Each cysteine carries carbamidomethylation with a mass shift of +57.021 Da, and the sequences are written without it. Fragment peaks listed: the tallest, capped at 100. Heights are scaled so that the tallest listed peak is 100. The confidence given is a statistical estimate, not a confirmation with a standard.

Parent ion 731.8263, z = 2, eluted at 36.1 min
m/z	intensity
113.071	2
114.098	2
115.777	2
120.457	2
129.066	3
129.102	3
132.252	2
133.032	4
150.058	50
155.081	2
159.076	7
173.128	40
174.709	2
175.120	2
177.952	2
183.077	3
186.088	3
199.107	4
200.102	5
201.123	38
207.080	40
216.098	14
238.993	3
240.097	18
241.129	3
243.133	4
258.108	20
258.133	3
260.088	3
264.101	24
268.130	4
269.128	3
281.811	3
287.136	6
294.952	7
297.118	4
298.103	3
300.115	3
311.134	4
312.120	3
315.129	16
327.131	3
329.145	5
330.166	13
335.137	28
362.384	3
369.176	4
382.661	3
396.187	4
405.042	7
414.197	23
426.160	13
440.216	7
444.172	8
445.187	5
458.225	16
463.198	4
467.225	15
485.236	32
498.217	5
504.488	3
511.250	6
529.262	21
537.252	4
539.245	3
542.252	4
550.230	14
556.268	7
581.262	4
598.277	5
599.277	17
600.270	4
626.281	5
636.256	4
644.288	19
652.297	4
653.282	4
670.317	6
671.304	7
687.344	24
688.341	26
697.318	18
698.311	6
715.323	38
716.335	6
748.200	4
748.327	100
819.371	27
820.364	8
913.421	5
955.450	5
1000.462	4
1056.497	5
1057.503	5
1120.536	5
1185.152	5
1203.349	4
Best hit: SLEQADAPTSQAGGM (confident, 99%)
Mods: none; Chemical formula: C58H95N17O25S; Theoretical neutral mass: 1461.6406 Da; Precursor error: -1.7 ppm; Cleavages seen: 12 of 14; Protein: Syncoilin (SYNC, Q9H7C4); Protein positions: 460-474; Organism: Homo sapiens; Order not shown by the fragments: S1-L2, P8-T9
Peak assignments: 150.058 is y1 | 207.080 is y2 | 264.101 is y3 | 335.137 is y4 | 463.198 is y5 | 550.230 is y6 | 748.327 is y8 | 819.371 is y9 | 201.123 is b2 | 330.166 is b3 | 458.225 is b4 | 529.262 is b5 | 644.288 is b6 | 715.323 is b7 | 913.421 is b9 | 1000.462 is b10 | 440.216 is b4-H2O | 511.250 is b5-H2O | 626.281 is b6-H2O | 697.318 is b7-H2O | 173.128 is a2 | 129.066 is internal-AG | 186.088 is internal-AGG | 199.107 is internal-PT | 200.102 is internal-QA | 216.098 is internal-SQ | 240.097 is internal-EQ-H2O | 243.133 is internal-LE | 258.108 is internal-EQ | 287.136 is internal-SQA | 311.134 is internal-EQA-H2O | 315.129 is internal-QAD | 329.145 is internal-EQA | 414.197 is internal-PTSQ | 444.172 is internal-EQAD | 485.236 is internal-PTSQA | 542.252 is internal-PTSQAG

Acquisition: The sample was taken from Homo sapiens. MS/MS fragmentation: HCD.